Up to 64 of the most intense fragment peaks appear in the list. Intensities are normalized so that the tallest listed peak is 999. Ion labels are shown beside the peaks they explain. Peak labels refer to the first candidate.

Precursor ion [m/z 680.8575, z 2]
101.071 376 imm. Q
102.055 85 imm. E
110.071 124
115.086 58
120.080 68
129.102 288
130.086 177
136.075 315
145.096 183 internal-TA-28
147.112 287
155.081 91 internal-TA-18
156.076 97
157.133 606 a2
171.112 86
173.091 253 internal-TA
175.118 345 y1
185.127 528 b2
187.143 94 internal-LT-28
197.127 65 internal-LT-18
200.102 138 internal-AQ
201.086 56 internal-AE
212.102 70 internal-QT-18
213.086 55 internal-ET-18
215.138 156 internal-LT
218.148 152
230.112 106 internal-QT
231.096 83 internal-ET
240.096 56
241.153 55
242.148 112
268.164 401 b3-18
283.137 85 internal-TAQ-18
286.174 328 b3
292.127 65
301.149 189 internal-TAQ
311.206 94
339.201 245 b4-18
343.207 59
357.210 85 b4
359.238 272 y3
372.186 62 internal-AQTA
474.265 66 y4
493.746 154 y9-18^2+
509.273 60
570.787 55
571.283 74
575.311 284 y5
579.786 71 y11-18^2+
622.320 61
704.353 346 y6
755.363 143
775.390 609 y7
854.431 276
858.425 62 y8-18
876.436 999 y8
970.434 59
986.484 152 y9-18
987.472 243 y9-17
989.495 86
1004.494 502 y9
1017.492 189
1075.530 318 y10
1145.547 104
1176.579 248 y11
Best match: ALTAQTAETDAIR (99%)
PTMs: none | Formula: C56H97N17O22 | Precursor mass error: +0.8 ppm | Explained intensity: 74% | Organism: Sparus aurata | Neutral mass: 1359.700 Da

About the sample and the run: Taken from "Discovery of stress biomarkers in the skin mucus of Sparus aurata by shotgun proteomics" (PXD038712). In terms of species, the sample is from Sparus aurata. Experimental condition: material: skin mucus; treatment: hypoxia. Protease: trypsin. Data were collected on Q Exactive.